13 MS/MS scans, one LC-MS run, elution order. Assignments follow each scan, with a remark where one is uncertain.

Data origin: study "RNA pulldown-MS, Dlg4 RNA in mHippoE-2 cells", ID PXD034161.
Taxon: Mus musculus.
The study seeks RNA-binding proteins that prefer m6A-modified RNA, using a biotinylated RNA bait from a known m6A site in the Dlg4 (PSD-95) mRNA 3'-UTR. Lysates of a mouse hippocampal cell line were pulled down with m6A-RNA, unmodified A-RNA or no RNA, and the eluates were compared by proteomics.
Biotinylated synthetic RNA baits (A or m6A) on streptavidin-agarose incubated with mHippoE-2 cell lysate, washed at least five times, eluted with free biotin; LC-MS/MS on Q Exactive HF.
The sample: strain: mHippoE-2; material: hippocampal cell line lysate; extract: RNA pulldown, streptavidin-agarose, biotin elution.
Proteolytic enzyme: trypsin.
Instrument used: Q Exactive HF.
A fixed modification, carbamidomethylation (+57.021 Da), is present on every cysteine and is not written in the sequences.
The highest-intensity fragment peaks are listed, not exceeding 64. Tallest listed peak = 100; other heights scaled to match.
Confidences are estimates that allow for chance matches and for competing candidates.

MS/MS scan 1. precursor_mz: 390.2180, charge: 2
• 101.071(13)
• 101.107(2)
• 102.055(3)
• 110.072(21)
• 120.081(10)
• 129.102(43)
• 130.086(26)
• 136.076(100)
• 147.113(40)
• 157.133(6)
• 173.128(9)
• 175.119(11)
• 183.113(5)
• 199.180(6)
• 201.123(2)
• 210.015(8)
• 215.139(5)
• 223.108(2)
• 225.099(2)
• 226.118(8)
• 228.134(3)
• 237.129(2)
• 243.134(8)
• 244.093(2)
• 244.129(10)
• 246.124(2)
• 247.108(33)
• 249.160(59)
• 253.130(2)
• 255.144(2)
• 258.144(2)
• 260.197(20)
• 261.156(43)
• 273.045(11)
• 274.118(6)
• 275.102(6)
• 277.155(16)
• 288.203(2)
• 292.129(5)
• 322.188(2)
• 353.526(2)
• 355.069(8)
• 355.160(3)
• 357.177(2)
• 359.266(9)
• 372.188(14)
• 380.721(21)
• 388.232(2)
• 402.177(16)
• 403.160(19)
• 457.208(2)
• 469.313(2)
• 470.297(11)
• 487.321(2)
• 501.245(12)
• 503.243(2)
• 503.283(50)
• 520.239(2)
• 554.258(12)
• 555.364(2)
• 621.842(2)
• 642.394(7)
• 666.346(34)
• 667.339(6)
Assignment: unassigned
Measured neutral mass: 778.421 Da

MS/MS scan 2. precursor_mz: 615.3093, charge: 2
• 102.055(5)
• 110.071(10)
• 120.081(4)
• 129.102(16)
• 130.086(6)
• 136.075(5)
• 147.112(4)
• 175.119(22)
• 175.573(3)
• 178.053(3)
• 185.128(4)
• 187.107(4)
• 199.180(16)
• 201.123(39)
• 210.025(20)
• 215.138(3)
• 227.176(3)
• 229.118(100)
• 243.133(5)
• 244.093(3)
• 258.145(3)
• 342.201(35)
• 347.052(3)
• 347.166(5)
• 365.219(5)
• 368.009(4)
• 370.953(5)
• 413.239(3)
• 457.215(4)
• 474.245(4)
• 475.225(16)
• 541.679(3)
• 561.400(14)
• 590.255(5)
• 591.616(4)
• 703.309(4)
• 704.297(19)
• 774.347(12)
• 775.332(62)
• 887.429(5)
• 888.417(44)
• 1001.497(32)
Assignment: unknown
Measured neutral mass: 1228.604 Da

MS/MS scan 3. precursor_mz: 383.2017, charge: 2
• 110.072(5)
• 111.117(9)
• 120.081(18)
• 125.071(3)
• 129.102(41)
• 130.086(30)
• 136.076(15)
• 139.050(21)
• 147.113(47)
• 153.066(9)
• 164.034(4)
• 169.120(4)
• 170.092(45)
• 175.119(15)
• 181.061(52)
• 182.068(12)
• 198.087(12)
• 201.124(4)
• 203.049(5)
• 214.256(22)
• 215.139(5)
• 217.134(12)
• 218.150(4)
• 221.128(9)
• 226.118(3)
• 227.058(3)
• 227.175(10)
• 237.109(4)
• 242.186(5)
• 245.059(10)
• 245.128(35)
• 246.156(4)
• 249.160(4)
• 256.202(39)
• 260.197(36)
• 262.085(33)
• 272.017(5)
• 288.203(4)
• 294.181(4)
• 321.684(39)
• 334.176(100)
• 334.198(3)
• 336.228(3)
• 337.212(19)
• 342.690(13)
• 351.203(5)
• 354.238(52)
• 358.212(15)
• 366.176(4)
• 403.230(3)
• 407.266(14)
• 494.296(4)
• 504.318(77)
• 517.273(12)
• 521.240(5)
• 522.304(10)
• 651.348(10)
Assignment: GGM[Oxidation]LFPK (30%)
Measured neutral mass: 764.389 Da
Peak assignments:
mz,ion
120.081,immonium F
129.102,y1-18
130.086,y1-17
147.113,y1
198.087,b3-64
262.085,b3
351.203,precursor-64^2
358.212,internal LFP
504.318,y4
651.348,y5

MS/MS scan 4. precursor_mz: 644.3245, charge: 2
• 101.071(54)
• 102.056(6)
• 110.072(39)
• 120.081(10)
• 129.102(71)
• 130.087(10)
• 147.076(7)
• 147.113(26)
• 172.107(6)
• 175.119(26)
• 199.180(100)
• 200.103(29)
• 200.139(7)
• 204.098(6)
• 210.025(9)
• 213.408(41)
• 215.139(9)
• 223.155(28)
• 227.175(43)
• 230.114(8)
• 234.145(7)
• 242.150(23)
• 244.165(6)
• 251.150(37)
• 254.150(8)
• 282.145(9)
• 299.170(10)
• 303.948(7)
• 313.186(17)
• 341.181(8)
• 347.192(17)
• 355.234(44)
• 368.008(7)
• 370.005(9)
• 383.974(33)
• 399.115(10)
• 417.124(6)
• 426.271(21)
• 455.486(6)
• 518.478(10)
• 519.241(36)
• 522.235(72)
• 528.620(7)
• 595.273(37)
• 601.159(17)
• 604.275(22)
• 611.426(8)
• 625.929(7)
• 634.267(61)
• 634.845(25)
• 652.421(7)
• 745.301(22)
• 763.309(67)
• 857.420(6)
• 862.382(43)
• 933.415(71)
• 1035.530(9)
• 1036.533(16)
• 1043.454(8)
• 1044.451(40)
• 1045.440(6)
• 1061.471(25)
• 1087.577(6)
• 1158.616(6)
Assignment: unidentified
Measured neutral mass: 1286.634 Da

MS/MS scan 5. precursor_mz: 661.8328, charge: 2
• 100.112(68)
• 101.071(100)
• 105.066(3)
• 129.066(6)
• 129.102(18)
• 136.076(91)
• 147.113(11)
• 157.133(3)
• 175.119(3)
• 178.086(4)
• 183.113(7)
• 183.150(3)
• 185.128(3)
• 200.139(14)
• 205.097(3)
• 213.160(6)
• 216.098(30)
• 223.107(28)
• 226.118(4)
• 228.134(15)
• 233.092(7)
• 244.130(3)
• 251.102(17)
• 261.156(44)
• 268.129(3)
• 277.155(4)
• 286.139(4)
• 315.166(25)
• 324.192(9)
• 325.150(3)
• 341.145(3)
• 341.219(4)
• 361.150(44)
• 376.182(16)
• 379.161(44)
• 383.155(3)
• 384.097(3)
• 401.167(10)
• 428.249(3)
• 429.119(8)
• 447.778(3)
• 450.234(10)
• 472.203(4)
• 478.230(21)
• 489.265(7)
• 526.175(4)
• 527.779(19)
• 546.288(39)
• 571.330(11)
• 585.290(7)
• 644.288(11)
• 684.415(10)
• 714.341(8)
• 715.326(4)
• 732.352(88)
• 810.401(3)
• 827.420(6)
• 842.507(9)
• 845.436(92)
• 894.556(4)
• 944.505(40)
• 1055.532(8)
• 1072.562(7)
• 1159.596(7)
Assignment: no peptide assigned
Measured neutral mass: 1321.651 Da
Seems to contain ions of: YSQVLANGLDNK, charge 2, m/z 661.34; its peaks: y1 147.113, b2 251.102, y2 261.156, y3 376.182, b3 379.161, b4 478.230, y4 489.265, y5 546.288

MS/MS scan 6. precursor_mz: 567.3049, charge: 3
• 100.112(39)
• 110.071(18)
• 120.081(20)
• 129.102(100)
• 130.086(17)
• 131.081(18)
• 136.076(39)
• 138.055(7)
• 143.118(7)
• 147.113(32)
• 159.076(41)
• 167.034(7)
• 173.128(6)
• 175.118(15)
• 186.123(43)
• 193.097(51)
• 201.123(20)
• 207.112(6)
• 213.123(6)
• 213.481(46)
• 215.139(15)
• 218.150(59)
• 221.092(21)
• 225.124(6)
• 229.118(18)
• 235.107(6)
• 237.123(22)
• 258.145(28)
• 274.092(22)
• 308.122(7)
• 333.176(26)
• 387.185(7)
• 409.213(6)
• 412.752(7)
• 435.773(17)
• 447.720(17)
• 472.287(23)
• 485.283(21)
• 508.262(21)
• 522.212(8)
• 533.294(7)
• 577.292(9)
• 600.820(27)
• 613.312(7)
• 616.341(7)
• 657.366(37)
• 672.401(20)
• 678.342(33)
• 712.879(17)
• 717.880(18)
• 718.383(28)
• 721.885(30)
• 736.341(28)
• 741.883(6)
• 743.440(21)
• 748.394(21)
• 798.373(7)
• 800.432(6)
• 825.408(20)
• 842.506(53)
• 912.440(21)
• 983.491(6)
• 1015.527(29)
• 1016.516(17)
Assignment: unknown
Measured neutral mass: 1698.893 Da

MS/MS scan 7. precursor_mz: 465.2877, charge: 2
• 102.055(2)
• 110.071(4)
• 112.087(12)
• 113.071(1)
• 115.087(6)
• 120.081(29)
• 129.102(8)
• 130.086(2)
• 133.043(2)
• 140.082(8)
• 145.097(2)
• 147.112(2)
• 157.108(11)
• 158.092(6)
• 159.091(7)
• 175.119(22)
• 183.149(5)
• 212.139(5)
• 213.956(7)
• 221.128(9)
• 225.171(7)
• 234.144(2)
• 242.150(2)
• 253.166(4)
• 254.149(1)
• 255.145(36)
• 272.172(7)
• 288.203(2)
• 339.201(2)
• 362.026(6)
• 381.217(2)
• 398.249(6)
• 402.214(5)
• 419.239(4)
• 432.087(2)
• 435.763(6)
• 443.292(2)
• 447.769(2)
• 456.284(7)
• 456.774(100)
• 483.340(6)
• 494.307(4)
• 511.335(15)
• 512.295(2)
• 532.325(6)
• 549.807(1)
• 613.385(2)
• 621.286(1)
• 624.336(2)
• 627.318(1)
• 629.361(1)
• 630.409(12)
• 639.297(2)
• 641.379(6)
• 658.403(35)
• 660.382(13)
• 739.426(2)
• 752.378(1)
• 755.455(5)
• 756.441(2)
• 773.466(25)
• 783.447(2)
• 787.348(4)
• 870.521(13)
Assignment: RQILMLR (65%); RIQLMLR (15%)
These differ by one swap of neighbours.
Measured neutral mass: 928.561 Da
Peak assignments for the first candidate:
mz,ion
112.087,immonium R-17
157.108,y1-18
158.092,y1-17
175.119,y1
242.150,internal QI
288.203,y2
381.217,b3-17
398.249,b3
402.214,y3-17
419.239,y3
456.284,precursor-18^2
456.774,precursor-17^2
483.340,a4
494.307,b4-17
511.335,b4
532.325,y4
755.455,b6
756.441,y6-17
773.466,y6

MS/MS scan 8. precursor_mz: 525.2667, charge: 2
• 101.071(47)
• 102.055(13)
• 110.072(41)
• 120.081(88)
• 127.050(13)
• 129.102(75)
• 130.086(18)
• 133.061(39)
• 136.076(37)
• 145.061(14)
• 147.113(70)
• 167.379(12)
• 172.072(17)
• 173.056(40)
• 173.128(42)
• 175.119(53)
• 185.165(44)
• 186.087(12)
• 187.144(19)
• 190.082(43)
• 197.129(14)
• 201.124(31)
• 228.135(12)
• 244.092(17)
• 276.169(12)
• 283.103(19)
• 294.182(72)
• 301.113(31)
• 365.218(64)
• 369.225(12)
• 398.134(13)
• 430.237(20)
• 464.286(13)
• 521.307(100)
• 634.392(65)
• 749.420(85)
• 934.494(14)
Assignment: unassigned
Measured neutral mass: 1048.519 Da

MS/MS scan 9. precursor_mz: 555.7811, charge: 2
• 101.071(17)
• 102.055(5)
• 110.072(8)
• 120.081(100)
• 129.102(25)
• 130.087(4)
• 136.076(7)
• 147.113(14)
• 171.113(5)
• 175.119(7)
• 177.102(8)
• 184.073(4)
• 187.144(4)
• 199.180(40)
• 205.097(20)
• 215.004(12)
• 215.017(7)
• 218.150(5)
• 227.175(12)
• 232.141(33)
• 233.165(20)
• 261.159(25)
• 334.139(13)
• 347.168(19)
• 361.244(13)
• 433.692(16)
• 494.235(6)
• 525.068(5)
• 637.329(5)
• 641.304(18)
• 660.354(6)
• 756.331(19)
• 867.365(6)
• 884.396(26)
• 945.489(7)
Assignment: no peptide assigned
Measured neutral mass: 1109.548 Da

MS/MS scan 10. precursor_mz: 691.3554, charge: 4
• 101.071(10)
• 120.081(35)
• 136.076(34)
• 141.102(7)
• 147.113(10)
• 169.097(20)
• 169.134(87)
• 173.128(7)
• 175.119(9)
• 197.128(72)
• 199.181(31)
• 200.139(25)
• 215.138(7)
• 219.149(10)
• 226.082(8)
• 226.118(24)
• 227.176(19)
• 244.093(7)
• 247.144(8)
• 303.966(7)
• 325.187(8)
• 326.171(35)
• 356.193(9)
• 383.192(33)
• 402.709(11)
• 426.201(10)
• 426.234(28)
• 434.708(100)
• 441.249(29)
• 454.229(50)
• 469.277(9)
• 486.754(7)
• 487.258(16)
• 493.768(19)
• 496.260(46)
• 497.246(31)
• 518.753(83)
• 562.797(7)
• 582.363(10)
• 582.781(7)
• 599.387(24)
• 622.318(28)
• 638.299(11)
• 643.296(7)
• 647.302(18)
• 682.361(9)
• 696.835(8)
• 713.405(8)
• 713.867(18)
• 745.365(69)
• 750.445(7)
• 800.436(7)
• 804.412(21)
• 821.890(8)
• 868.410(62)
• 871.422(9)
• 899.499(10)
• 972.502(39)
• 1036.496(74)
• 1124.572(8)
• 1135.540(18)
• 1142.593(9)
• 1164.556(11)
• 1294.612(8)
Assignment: ILGGQLMSVSSSLPVEGAPAPQM[Oxidation]PHSR (99%)
Error: +1.2 ppm
Intensity explained: 73%
Protein match: 3'-5' exoribonuclease 1 (Eri1, Q7TMF2)
Measured neutral mass: 2761.392 Da
Peak assignments:
mz,ion
101.071,immonium Q
141.102,internal AP-28
169.097,internal AP
169.134,internal PV-28
175.119,y1
197.128,internal PV
199.181,a2
226.118,internal PQ
227.176,b2
326.171,internal PVE
356.193,internal LGGQ
383.192,internal PVEG
402.709,y7-64^2
426.201,y7-17^2
434.708,y7^2
454.229,internal PVEGA
469.277,b5
486.754,y9-64^2
496.260,y4
497.246,y14^3
518.753,y9^2
582.363,b6
582.781,y11^2
638.299,y12-18^2
643.296,y5
647.302,y12^2
696.835,y13^2
713.405,b7
745.365,y14^2
800.436,b8
804.412,y7-64
868.410,y7
899.499,b9
972.502,y9-64
1036.496,y9
1142.593,b12-18
1164.556,y11

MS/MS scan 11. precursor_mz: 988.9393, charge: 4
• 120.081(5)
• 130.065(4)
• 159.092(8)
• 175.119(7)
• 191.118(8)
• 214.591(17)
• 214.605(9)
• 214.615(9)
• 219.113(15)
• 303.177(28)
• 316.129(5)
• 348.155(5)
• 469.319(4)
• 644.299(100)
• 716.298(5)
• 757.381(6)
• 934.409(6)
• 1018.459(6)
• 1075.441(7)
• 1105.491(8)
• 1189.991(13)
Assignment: AFEETQIDIPGGGSHGGSSM[Oxidation]SLWEVMQSNM[Oxidation]IPEDQR (45%); AFEETQIDIPGGGSHGGSSMSLWEVM[Oxidation]QSNM[Oxidation]IPEDQR (45%)
These differ only in where the modification sits.
Protein match: Plectin (Plec, Q9QXS1)
Measured neutral mass: 3951.728 Da
Peak assignments for the first candidate:
mz,ion
120.081,immonium F
159.092,immonium W
175.119,y1
191.118,a2
219.113,b2
303.177,y2
316.129,internal WE
348.155,b3
644.299,y5
757.381,y6
934.409,b8
1018.459,y8
1105.491,y9

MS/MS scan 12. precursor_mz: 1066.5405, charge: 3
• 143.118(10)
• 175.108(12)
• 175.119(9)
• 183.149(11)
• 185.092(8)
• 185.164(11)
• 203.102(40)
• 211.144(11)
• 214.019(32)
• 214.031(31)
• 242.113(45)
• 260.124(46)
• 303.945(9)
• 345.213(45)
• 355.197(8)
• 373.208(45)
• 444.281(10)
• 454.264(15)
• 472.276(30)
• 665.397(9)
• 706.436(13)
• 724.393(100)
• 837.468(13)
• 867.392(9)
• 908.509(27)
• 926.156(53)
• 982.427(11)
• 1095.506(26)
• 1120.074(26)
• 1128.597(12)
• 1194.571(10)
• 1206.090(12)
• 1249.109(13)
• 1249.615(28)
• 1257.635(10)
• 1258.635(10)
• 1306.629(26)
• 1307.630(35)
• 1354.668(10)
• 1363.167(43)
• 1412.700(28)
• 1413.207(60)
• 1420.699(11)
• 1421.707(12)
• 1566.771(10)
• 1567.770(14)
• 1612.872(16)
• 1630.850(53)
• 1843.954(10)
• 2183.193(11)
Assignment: unidentified
Measured neutral mass: 3196.600 Da

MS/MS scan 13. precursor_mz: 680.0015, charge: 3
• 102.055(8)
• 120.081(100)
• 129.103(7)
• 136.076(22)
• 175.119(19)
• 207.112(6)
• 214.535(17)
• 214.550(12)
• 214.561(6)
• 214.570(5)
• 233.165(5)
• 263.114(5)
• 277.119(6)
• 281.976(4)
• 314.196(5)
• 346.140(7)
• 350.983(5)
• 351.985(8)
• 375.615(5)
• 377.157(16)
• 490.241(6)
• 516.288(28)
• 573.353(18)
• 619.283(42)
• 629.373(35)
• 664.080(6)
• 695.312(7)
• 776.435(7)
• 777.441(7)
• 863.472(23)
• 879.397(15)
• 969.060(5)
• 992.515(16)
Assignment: unassigned
Measured neutral mass: 2036.983 Da